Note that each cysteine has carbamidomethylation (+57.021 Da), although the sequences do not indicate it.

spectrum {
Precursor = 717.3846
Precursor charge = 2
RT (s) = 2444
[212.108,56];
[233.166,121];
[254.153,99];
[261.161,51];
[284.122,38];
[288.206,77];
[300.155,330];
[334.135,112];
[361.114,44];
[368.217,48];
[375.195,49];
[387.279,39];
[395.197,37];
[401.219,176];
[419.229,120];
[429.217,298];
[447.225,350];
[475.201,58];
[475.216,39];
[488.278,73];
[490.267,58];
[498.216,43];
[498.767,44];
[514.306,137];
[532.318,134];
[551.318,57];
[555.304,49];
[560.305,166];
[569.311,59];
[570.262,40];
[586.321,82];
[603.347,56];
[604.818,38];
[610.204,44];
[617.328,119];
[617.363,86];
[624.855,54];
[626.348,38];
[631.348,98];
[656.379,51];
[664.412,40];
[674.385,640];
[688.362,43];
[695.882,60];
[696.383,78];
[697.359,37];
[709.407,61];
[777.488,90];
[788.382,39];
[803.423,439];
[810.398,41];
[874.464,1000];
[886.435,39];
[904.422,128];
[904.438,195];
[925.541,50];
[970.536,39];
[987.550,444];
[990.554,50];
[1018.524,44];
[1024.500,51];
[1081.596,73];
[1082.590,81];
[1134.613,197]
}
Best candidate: EGLFIAEGETVLR [confident, 99%]
Mods: none
Elemental formula: C64H104N16O21
Calculated monoisotopic mass: 1432.7562 Da
Mass error: -1.1 ppm
Matched intensity: 62%
Bonds covered: 8 of 12
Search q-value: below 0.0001
Source protein: 23S rRNA methyltransferase (CCNA_02399, A0A0H3C8Z3)
Order taken from the database: E1-L3, E9-T10, L12-R13
Matched peaks:
ion	m/z
LF-CO internal	233.17
LF internal	261.16
y(2)	288.21
b(3)	300.16
y(3)	387.28
a(4)	419.23
b(4)-H2O	429.22
b(4)	447.23
a(5)	532.32
b(5)	560.31
a(6)	603.35
y(5)	617.36
b(6)	631.35
y(6)-H2O	656.38
y(6)	674.39
y(7)	803.42
y(8)	874.46
y(9)-NH3	970.54
y(9)	987.55
y(10)	1134.61

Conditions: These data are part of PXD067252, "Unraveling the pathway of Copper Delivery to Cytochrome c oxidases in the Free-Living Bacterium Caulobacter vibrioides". The biological source of the sample is Caulobacter vibrioides NA1000. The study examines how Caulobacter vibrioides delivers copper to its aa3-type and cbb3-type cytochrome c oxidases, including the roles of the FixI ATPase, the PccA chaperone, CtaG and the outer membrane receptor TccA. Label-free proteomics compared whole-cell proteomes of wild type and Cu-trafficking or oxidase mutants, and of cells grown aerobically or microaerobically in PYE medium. Recorded for this sample: strain: NA1000; material: whole cells. Protease: trypsin. What were the spectra measured on? timsTOF Pro.